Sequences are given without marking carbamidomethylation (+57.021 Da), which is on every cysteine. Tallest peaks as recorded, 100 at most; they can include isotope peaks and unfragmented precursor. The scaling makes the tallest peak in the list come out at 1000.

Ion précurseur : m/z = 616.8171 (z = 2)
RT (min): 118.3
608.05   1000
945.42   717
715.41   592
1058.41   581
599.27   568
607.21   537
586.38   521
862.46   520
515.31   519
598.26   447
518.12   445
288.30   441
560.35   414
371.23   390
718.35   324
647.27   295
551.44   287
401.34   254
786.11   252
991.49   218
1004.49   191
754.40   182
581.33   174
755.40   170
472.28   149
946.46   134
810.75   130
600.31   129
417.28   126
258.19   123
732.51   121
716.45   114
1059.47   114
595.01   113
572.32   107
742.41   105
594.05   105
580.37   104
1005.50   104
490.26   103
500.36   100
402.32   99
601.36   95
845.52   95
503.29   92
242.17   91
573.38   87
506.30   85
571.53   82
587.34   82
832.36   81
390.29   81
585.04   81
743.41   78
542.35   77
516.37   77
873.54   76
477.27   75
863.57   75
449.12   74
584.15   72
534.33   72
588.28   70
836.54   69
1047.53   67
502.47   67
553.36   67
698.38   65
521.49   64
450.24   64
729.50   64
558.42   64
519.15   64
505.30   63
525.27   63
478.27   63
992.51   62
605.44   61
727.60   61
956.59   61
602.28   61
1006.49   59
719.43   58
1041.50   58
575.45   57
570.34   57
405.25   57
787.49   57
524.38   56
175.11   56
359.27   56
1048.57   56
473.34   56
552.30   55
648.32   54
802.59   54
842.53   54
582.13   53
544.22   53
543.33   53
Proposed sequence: [+42.0106]-AQEFEANILR
Match confidence: 99%
Modifications: acetylation on the N-terminus | Molecular formula: C54H85N15O18 | Calculated monoisotopic mass: 1231.6197 Da | Mass error: -0.0 ppm | Intensity explained: 53% | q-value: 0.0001 | Neutral mass: 1231.620 Da | Residues the ladder does not order: none
Explained peaks: y1 (175.11), b2 (242.17), y2 (288.30), b3 (371.23), y3 (401.34), a4 (490.26), y4 (515.31), y4 13C (516.37), b4 (518.12), b4 13C (519.15), y9^2 (560.35), y5 (586.38), y5 13C (587.34), prec-H2O^2 (608.05), b5 (647.27), b5 13C (648.32), y6-NH3 (698.38), y6 (715.41), y6 13C (716.45), b6 (718.35), b6 13C (719.43), b7 (832.36), y7 (862.46), y7 13C (863.57), b8 (945.42), b8 13C (946.46), y8 (991.49), y8 13C (992.51), b9-NH3 (1041.50), b9 (1058.41), b9 13C (1059.47)

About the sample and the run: The specimen is from Magallana gigas. The sample: material: gill mitochondria; extract: phosphoprotein-enriched mitochondrial proteins. Digested with trypsin. MS2 fragmentation method: CID. Fragment m/z values are accurate only to about 0.5.